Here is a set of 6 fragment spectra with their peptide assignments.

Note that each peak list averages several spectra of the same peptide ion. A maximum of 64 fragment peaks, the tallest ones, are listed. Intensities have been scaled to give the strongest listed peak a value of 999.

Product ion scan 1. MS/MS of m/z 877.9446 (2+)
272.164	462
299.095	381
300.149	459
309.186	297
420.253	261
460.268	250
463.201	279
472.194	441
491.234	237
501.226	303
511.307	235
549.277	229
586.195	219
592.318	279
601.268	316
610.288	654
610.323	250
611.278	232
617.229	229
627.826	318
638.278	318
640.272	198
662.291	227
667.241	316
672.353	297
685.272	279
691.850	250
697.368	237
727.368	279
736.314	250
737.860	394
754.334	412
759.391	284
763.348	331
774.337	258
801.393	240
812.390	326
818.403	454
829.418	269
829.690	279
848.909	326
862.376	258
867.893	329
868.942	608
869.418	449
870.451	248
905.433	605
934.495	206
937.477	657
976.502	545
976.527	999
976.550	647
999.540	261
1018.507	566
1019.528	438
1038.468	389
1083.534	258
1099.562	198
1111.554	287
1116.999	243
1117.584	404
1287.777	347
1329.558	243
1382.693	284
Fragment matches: 272.164 is y_2 +PR | 818.403 is y_7 | 905.433 is y_8 +S | 1018.507 is y_9 +L | 1117.584 is y_10 +V | 627.826 is y_11++ +H | 1382.693 is y_13 +GA | 691.850 is y_13++ | 501.226 is b_6 | 638.278 is b_7 +H | 1099.562 is y_10-H2O | 610.288 is a_7 | 869.418 is p-NH3++
Interpretation: GSEVGAHVLSGNVFEPR
ID confidence: 90%
PTMs: none | Backbone bonds with an ion: 7 of 16

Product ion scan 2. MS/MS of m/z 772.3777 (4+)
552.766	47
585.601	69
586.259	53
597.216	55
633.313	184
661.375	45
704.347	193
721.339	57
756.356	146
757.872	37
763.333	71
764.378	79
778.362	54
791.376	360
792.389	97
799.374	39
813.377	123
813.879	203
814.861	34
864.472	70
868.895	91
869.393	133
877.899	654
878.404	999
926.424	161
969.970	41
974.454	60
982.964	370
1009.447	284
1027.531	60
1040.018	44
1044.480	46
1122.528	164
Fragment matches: 633.313 is y_6 | 704.347 is y_7 +A | 791.376 is y_8 +S | 878.404 is y_9 +S | 1009.447 is y_10 +M | 1122.528 is y_11 +L | 597.216 is b_6 | 756.356 is b_14++ | 813.377 is b_15++ +N | 877.899 is b_16++ +E | 585.601 is b_16+++ | 926.424 is b_17++ +P | 982.964 is b_18++ +I | 552.766 is y_11-H2O++ | 868.895 is b_16-H2O++ | 974.454 is b_18-NH3++ | 792.389 is y_8 iso1 | 813.879 is b_15++ iso1 | 869.393 is b_16-H2O++ iso1
Interpretation: EAHDGSIVSLHFFANEPILMSSAADNSVK
ID confidence: 90%
PTMs: none | Backbone bonds with an ion: 11 of 28

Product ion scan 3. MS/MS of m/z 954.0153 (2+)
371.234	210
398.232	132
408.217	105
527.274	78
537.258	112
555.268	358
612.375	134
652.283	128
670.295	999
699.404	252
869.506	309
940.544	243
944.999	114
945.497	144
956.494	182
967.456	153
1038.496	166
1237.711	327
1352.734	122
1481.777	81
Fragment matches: 371.234 is y_3 +PVR | 612.375 is y_6 +GLA | 699.404 is y_7 +S | 869.506 is y_9 +GL | 940.544 is y_10 +A | 1237.711 is y_13 +PSL | 1352.734 is y_14 +D | 1481.777 is y_15 +E | 555.268 is b_6 | 670.295 is b_7 +D | 967.456 is b_10 +PSL | 1038.496 is b_11 +A | 408.217 is b_5-H2O | 537.258 is b_6-H2O | 652.283 is b_7-H2O | 527.274 is a_6 | 944.999 is p-H2O++ | 945.497 is p-NH3++
Interpretation: GPSALEDPSLAGLSGLAPVR
ID confidence: 90%
PTMs: none | Backbone bonds with an ion: 8 of 19

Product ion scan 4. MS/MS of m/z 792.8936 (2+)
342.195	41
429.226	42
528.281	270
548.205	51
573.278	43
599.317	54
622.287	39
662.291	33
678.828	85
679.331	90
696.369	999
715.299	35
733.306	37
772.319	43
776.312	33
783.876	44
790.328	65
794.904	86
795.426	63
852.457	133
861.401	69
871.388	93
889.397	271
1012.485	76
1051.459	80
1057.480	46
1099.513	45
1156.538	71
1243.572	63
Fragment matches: 528.281 is y_4 | 599.317 is y_5 +A | 696.369 is y_6 +P | 795.426 is y_7 +V | 852.457 is y_8 +G | 1012.485 is y_9 +C[+57.0215] | 1099.513 is y_10 +S | 1156.538 is y_11 +G | 1243.572 is y_12 +S | 622.287 is y_12++ | 678.828 is y_13++ +L | 342.195 is b_3 +EVL | 429.226 is b_4 +S | 573.278 is b_6 +GS | 733.306 is b_7 +C[+57.0215] | 790.328 is b_8 +G | 889.397 is b_9 +V | 1057.480 is b_11 +PA | 715.299 is b_7-H2O | 772.319 is b_8-H2O | 871.388 is b_9-H2O | 861.401 is a_9 | 783.876 is p-H2O++ | 679.331 is y_13++ iso1
Interpretation: EVLSGSC[+57.0215]GVPAPQQR
ID confidence: 99%
PTMs: carbamidomethylation on C7 | Backbone bonds with an ion: 10 of 14

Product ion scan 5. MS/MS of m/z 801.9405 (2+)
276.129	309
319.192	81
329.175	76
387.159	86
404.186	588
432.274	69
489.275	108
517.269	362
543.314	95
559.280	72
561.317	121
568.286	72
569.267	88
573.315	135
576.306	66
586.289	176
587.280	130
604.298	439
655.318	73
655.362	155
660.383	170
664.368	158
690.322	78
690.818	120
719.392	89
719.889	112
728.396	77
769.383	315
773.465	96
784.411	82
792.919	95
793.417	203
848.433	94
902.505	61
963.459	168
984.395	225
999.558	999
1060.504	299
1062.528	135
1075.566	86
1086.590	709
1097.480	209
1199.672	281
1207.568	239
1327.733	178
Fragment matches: 319.192 is y_3 +TAK | 432.274 is y_4 +I | 561.317 is y_5 +E | 660.383 is y_6 +V | 773.465 is y_7 +I | 902.505 is y_8 +E | 999.558 is y_9 +P | 1086.590 is y_10 +S | 1199.672 is y_11 +L | 1327.733 is y_12 +Q | 664.368 is y_12++ | 728.396 is y_13++ +Q | 276.129 is b_2 +FQ | 404.186 is b_3 +Q | 517.269 is b_4 +L | 604.298 is b_5 +S | 655.362 is y_12-H2O++ | 719.392 is y_13-H2O++ | 719.889 is y_13-NH3++ | 387.159 is b_3-NH3 | 586.289 is b_5-H2O | 587.280 is b_5-NH3 | 489.275 is a_4 | 576.306 is a_5 | 792.919 is p-H2O++ | 793.417 is p-NH3++ | 329.175 is int. QLS | 568.286 is int. PEIVE
Interpretation: FQQLSPEIVEITAK
ID confidence: 99%
PTMs: none | Backbone bonds with an ion: 11 of 13

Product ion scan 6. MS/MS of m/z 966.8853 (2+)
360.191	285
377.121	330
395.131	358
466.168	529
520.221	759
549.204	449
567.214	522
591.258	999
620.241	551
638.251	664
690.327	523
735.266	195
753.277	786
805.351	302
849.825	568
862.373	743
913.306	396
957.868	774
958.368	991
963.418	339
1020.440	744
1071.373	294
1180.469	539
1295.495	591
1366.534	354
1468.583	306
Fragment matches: 360.191 is y_3 +QGR | 520.221 is y_4 +C[+57.0215] | 591.258 is y_5 +A | 690.327 is y_6 +V | 805.351 is y_7 +D | 862.373 is y_8 +G | 963.418 is y_9 +T | 1020.440 is y_10 +G | 1180.469 is y_11 +C[+57.0215] | 1295.495 is y_12 +D | 1366.534 is y_13 +A | 849.825 is y_16++ +C[+57.0215]AT | 395.131 is b_3 +FSC[+57.0215] | 466.168 is b_4 +A | 567.214 is b_5 +T | 638.251 is b_6 +A | 753.277 is b_7 +D | 913.306 is b_8 +C[+57.0215] | 1071.373 is b_10 +GT | 377.121 is b_3-H2O | 549.204 is b_5-H2O | 620.241 is b_6-H2O | 735.266 is b_7-H2O | 957.868 is p-H2O++ | 958.368 is p-NH3++
Interpretation: FSC[+57.0215]ATADC[+57.0215]GTGDVAC[+57.0215]QGR
ID confidence: 99%
PTMs: carbamidomethylation on C3, carbamidomethylation on C8 and carbamidomethylation on C15 | Backbone bonds with an ion: 14 of 17

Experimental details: Species: Zea mays. For these spectra the fragmentation method was CID.